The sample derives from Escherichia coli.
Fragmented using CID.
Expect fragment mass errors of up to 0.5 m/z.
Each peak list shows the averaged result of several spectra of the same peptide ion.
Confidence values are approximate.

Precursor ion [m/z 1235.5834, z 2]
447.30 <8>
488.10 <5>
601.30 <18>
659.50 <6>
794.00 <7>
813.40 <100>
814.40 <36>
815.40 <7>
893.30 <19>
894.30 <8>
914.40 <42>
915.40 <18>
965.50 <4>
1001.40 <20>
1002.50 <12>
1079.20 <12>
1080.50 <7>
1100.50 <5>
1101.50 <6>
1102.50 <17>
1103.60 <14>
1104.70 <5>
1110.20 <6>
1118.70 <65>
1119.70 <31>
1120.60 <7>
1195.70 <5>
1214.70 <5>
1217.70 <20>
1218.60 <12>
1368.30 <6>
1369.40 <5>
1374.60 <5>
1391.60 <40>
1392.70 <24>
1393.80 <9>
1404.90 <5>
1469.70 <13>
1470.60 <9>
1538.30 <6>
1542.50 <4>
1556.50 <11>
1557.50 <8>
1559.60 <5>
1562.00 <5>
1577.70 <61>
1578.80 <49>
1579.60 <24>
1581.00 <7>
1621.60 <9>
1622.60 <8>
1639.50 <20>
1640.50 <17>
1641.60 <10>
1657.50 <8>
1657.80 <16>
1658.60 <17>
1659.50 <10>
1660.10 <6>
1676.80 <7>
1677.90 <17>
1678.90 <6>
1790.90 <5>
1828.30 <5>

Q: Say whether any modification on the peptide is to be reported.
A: Yes. On the peptide: carbamidomethylation on C10.

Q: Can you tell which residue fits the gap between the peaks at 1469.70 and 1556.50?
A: The separation is 86.80, consistent with serine (S) at residue mass 87.03.

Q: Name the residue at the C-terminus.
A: Arginine [R].

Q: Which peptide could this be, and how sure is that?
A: YAPYADLVWC(cam)ETSTPDLELAR (confidence 99%)

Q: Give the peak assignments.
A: y(4) at 488.10, y(5) at 601.30, y(7) at 813.40, y(7)+i at 814.40, b(8) at 893.30, b(8)+i at 894.30, y(8) at 914.40, y(8)+i at 915.40, y(9) at 1001.40, y(9)+i at 1002.50, y(10) at 1102.50, y(10)+i at 1103.60, y(19)^2 at 1118.70, y(12)-NH3 at 1374.60, y(12) at 1391.60, y(12)+i at 1392.70, b(12) at 1469.70, b(12)+i at 1470.60, b(13) at 1556.50, b(13)+i at 1557.50, y(13)-H2O at 1559.60, y(13) at 1577.70, y(13)+i at 1578.80, b(14) at 1657.80, y(14) at 1676.80

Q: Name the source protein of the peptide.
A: Isocitrate lyase (aceA, P0A9G6), residues 279 to 299.

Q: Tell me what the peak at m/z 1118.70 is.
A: At m/z 1118.70 the ion is y(19)^2, which denotes the last 19 residues (PYADLVWCETSTPDLELAR), charge 2+.

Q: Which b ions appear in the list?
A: b8, b12, b13 and b14.